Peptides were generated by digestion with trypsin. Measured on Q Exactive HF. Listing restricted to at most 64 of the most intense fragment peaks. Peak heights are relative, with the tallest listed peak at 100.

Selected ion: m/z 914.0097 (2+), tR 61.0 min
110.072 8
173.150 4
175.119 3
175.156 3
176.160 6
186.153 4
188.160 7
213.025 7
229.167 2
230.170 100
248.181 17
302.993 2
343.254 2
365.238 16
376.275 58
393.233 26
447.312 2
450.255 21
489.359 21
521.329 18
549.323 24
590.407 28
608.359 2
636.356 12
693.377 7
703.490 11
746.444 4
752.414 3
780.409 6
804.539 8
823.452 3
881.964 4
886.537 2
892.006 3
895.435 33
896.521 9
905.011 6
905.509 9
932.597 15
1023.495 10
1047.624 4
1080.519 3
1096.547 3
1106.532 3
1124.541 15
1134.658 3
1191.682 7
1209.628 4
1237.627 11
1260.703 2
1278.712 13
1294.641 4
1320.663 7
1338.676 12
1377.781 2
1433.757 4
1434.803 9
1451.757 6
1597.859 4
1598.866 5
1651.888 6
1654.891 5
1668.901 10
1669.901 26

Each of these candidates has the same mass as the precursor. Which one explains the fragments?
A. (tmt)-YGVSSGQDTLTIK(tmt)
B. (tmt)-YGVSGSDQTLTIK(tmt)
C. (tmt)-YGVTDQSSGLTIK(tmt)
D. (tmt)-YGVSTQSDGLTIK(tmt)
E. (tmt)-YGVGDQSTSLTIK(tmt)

Answer: B
b and y ions matched to peaks: 20 for A, 24 for B, 14 for C, 16 for D and 14 for E.

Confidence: 0.99
Labelled peaks:
- 230.17: tag ion
- 376.28: y1
- 895.44: b7
- 590.41: y3
- 393.23: b1
- 549.32: b3
- 450.26: b2
- 489.36: y2
- 521.33: a3
- 365.24: a1
- 932.60: y6
- 1124.54: b9
- 1278.71: y10
- 636.36: b4
- 1338.68: b11
- 1237.63: b10
- 703.49: y4
- 1023.50: b8
- 1434.80: y12
- 905.51: precursor-NH3^2+
- 804.54: y5
- 693.38: b5
- 1320.66: b11-H2O
- 1191.68: y9
- 905.01: precursor-H2O^2+
- 1451.76: b12
- 780.41: b6
- 1209.63: a10
- 1047.62: y7
- 1433.76: b12-H2O
- 1106.53: b9-H2O
- 1096.55: a9
- 1134.66: y8
- 752.41: a6
- 1377.78: y11
- 1260.70: y10-H2O
- 608.36: a4